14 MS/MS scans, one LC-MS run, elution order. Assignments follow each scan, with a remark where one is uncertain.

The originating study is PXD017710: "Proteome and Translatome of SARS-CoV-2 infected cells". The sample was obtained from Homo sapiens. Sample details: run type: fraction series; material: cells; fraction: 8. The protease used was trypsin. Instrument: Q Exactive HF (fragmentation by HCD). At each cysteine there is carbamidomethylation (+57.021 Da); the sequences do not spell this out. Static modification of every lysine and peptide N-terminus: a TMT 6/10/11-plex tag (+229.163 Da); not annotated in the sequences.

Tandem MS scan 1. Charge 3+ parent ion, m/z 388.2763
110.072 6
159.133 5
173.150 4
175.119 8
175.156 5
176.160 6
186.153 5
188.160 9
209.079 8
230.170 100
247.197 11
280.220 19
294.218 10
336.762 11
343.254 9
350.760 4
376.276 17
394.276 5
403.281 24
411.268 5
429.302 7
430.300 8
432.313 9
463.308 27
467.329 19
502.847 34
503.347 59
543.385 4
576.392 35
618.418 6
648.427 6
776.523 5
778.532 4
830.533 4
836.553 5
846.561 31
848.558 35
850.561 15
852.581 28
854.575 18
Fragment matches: none
Likeliest peptide: not identified

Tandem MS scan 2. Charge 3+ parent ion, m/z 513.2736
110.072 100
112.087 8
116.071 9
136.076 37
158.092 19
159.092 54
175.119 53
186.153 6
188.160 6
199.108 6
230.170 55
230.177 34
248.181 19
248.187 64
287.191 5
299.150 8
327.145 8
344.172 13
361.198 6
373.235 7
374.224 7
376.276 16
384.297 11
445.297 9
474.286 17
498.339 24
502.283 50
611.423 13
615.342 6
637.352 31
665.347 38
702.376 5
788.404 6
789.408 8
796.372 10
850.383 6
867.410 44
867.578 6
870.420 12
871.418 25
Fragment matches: none
Likeliest peptide: unassigned

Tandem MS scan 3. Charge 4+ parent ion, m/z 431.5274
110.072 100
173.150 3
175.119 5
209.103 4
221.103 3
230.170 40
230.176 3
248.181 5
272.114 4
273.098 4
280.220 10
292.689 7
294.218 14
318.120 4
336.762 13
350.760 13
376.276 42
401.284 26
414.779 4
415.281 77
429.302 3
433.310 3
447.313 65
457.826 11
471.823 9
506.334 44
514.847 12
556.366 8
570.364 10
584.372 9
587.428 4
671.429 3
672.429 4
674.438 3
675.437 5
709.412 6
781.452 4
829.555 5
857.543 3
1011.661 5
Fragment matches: none
Likeliest peptide: unknown

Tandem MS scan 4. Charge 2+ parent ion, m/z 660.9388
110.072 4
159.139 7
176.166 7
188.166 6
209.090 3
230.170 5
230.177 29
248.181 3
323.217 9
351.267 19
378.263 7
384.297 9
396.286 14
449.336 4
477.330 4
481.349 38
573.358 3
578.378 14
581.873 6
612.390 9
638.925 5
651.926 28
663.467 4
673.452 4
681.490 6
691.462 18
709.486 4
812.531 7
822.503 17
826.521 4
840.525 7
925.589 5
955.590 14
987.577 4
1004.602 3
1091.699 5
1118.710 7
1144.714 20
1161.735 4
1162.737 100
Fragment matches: none
Likeliest peptide: unknown

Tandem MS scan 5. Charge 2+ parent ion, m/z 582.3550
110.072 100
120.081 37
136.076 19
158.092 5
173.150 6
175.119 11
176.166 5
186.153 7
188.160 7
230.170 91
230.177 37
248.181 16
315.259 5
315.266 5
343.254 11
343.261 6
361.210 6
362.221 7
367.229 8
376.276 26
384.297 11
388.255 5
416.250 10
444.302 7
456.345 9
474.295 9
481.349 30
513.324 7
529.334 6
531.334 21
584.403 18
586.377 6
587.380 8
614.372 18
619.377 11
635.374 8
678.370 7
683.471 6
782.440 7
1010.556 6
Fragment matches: 230.170 [cleaved tag], 376.276 [y1], 444.302 [b2], 513.324 [b3-H2O], 531.334 [b3]
Likeliest peptide: TLSEAGK
Estimated confidence: unlikely
Other possibilities: none in contention

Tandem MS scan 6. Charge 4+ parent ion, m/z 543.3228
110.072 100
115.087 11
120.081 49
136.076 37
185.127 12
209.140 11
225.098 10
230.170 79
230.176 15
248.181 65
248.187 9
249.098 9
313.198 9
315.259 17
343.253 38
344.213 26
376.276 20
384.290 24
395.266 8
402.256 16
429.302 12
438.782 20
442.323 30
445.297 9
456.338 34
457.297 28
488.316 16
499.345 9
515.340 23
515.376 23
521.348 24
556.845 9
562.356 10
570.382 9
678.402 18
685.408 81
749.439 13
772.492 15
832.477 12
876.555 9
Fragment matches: none
Likeliest peptide: no peptide assigned

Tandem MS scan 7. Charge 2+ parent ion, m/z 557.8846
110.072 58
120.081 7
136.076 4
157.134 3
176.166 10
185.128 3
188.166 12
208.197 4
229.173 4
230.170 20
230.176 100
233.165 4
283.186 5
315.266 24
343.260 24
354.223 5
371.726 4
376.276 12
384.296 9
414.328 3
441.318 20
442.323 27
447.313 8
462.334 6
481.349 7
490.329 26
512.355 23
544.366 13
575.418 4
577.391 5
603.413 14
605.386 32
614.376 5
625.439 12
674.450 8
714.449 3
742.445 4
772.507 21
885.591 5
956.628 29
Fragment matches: none
Likeliest peptide: none found

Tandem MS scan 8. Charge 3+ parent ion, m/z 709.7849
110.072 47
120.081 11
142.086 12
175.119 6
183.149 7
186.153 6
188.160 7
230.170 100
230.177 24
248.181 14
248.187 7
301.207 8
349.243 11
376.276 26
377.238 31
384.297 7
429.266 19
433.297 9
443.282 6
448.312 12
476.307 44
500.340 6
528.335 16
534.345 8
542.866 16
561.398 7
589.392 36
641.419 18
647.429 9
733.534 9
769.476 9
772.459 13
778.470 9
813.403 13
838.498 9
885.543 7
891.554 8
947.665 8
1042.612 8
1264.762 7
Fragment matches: none
Likeliest peptide: no reliable match

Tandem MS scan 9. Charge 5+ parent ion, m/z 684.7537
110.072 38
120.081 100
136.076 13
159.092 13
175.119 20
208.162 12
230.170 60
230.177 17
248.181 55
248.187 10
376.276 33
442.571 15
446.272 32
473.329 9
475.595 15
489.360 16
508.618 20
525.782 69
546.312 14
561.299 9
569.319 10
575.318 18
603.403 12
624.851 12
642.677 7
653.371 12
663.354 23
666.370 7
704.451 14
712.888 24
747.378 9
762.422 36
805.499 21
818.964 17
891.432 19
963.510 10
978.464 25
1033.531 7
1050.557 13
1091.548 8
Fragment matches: none
Likeliest peptide: unknown

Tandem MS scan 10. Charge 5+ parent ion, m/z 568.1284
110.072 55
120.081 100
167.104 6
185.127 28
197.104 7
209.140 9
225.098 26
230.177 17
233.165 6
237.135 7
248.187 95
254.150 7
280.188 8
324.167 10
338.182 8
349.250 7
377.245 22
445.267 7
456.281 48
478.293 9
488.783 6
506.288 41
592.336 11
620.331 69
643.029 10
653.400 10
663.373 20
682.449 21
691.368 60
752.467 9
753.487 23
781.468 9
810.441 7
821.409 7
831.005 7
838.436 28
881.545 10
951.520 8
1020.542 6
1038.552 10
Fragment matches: none
Likeliest peptide: no peptide assigned

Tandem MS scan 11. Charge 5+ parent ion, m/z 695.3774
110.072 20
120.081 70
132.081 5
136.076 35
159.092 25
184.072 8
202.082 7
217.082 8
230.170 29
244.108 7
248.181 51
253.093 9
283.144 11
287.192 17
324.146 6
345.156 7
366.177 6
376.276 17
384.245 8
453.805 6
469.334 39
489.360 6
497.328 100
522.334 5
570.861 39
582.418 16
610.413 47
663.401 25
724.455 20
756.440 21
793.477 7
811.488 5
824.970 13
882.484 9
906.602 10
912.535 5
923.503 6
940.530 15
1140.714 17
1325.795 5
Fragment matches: none
Likeliest peptide: unidentified

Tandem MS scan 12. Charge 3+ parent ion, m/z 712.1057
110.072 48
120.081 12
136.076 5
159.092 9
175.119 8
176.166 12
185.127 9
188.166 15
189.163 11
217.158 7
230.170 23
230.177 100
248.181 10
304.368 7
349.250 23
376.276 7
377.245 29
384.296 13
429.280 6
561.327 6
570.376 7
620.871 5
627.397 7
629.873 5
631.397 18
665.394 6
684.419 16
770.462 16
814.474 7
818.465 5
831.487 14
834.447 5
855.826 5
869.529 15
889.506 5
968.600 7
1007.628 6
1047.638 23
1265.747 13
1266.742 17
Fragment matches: 110.072 [imm H], 230.170 [cleaved tag], 376.276 [y1], 631.397 [y4], 684.419 [y5-H2O], 770.462 [b5], 869.529 [b6], 968.600 [b7]
Likeliest peptide: LQAVEVVITHLAPGTK
Estimated confidence: likely
Other possibilities: none in contention

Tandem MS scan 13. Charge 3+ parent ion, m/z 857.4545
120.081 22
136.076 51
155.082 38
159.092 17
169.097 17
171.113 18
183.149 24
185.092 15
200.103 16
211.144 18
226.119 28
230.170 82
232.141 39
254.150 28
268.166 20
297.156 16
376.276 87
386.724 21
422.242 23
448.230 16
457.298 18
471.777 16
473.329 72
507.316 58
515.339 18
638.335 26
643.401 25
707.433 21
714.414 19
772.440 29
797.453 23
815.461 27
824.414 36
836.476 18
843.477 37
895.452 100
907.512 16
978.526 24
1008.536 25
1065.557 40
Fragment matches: 120.081 [imm F], 136.076 [imm Y], 159.092 [imm W], 230.170 [cleaved tag], 232.141 [y2], 457.298 [b2], 714.414 [b4], 797.453 [b5-H2O], 815.461 [b5], 978.526 [b6]
Likeliest peptide: LNWATYLASTENIIVASFDGR
Estimated confidence: likely
Other possibilities: none in contention
Likely interfering peptide: GYTSWAIGLSVADLAESIMK (3+, m/z 857.47): 376.276 [y1], 507.316 [y2], 638.335 [b4], 707.433 [y4], 824.414 [b5], 836.476 [y5], 895.452 [b6], 907.512 [y6], 1008.536 [b7], 1065.557 [b8]

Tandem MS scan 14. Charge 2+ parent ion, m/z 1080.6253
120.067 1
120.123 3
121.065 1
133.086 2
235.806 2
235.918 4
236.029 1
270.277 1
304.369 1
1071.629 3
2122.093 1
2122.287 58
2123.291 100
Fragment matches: none
Likeliest peptide: none found